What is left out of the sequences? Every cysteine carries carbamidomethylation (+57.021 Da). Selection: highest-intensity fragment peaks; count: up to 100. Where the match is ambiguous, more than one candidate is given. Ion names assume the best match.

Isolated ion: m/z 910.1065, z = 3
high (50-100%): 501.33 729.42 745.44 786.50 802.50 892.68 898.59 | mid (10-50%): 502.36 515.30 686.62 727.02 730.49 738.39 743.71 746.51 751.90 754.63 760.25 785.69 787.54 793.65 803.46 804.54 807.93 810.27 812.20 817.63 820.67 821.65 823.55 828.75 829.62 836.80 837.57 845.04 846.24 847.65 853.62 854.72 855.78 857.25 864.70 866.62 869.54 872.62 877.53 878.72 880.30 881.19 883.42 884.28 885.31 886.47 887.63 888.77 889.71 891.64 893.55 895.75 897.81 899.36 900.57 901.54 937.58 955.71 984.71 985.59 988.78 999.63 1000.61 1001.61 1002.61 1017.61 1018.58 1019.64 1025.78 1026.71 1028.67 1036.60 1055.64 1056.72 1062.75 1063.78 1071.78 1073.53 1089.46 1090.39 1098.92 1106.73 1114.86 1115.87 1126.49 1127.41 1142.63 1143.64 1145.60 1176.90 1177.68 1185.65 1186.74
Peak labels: nothing assigned
Assignment: unassigned
Precursor neutral mass: 2727.298 Da

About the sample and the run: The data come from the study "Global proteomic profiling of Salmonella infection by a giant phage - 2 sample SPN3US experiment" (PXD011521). The peptides result from digestion with trypsin. Measurements were performed with LTQ Orbitrap Velos as the instrument. Fragment tolerance: 0.5 m/z.